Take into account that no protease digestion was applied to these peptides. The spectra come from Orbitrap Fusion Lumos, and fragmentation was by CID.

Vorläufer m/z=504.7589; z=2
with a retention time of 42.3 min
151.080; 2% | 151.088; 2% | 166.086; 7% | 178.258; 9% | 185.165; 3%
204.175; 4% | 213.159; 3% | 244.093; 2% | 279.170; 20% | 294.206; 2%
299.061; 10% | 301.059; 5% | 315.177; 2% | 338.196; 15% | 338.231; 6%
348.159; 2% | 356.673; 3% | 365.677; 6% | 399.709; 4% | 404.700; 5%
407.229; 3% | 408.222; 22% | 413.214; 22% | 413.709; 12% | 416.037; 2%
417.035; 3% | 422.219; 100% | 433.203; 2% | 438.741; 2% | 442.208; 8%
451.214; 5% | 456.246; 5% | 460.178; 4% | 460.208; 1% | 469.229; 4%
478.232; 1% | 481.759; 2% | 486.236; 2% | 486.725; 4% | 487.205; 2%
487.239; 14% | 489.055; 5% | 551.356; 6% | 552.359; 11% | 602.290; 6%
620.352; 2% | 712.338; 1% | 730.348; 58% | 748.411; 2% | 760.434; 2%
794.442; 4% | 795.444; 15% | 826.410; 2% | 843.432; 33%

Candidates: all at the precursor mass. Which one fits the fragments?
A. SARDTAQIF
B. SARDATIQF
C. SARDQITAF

Choice A (SARDTAQIF). b and y ions with a match: 9 for A, 6 for B and 4 for C.

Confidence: high
Marked peaks: 166.086 [y1+ +F], 279.170 [y2+ +I], 407.229 [y3+ +Q], 315.177 [b3+ +SAR], 602.290 [b6+ +DTA], 730.348 [b7+ +Q], 365.677 [b7++], 843.432 [b8+ +I], 422.219 [b8++], 712.338 [b7-H2O+], 356.673 [b7-H2O++], 826.410 [b8-NH3+], 413.214 [b8-H2O++], 413.709 [b8-NH3++]